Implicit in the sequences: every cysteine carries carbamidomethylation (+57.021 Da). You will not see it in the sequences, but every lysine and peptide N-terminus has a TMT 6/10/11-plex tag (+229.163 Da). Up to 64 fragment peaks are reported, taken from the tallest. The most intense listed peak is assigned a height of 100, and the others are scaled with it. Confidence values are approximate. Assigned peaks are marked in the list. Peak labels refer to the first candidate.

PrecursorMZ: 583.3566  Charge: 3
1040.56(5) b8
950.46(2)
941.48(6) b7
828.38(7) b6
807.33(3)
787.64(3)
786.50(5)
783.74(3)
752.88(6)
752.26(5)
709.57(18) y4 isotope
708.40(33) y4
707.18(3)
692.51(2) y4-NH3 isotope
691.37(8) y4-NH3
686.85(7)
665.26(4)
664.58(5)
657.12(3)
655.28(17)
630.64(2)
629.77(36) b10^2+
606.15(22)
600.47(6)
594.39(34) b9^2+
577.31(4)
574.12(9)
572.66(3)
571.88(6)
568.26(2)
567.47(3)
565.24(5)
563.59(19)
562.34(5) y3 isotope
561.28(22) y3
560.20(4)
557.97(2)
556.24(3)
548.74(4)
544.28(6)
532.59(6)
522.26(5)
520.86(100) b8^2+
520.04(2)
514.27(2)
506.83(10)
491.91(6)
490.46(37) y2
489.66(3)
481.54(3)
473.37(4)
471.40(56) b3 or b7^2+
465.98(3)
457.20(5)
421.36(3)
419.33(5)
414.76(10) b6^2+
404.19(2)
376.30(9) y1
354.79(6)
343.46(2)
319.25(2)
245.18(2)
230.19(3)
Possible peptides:
1. LAGLPM(+15.99)LVFANK (confidence 99%)
Calculated mass: 1747.0472 Da
Error: +0.4 ppm
Backbone bonds with an ion: 6 of 11
Source protein: ADP-ribosylation factor 1 (PAPYR_255, A0ABQ8UV91)
Protein positions: 115-126
Taxon: Paratrimastix pyriformis
Neutral mass: 1747.048 Da
Order not fixed by the main ion series: L1-M6

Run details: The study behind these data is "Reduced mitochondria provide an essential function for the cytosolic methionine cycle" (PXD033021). Species of origin: Paratrimastix pyriformis. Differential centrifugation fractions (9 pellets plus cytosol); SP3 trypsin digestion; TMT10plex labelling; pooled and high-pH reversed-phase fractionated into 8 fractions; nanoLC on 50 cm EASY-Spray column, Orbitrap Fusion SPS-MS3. Sample conditions: material: cells; tmt channels: differential centrifugation subcellular fractions (LOPIT). Proteolysis: trypsin. Spectra from Orbitrap Fusion, fragmentation method CID. MS2 resolution: low (0.5 m/z tolerance).